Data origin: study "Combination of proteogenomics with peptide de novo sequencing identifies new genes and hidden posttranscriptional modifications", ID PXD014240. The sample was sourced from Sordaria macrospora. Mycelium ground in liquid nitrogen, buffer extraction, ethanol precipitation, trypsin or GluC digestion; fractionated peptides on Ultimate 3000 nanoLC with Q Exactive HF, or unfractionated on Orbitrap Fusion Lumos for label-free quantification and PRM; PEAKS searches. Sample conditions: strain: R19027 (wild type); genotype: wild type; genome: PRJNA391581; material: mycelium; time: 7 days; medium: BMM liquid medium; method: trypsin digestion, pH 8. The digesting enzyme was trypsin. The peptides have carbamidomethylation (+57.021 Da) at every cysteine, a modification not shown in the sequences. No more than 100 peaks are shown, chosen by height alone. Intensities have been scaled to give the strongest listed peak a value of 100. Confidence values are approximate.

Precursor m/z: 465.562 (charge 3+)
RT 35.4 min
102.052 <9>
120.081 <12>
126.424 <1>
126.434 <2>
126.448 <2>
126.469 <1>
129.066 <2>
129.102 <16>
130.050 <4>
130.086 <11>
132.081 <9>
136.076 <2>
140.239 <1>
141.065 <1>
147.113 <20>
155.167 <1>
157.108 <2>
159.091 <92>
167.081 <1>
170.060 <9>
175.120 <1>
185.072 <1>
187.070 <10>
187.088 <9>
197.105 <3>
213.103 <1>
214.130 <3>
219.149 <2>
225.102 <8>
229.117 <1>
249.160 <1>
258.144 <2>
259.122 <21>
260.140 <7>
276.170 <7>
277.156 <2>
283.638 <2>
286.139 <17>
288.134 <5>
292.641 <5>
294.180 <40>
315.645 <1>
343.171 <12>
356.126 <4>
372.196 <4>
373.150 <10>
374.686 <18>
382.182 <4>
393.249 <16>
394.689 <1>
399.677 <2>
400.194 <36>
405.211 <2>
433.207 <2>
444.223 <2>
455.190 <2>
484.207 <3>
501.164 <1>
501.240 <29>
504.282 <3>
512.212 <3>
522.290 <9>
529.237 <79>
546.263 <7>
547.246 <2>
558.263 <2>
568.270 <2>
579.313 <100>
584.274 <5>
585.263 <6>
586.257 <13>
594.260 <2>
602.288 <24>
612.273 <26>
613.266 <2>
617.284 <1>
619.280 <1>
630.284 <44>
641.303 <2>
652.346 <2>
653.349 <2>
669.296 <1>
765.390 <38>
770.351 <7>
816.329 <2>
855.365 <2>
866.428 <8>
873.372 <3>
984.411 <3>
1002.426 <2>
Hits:
#1 RGEGETWGEVFK (prob. 99%)
PTMs: none
Molecular formula: C62H91N17O20
Share of listed intensity explained: 79%
Backbone bonds with an ion: 10 of 11
Protein match: DUF952 domain protein (SMACR_06556, A0A8S9A011)
Location: 110-121
Neutral mass: 1393.664 Da
Order taken from the database: R1-G2
What each peak is:
120.08 immonium F
129.10 y(1)-H2O
130.09 y(1)-NH3
147.11 y(1)
159.09 immonium W
187.07 int GE
197.11 b(2)-NH3
214.13 b(2)
229.12 int EV
260.14 int TW-CO
276.17 y(2)-H2O
277.16 y(2)-NH3
286.14 int GEV
288.13 int TW
294.18 y(2)
315.65 b(6)^2+
343.17 b(3)
372.20 a(4)
373.15 int WGE
374.69 y(6)-NH3^2+
382.18 b(4)-H2O
393.25 y(3)
399.68 b(7)-H2O^2+
400.19 b(4)
433.21 int GEVF
501.24 a(5)
504.28 y(4)-H2O
512.21 b(5)-NH3
522.29 y(4)
529.24 b(5)
579.31 y(5)
602.29 a(6)
612.27 b(6)-H2O
630.28 b(6)
765.39 y(6)
855.37 b(8)-H2O
984.41 b(9)-H2O
1002.43 b(9)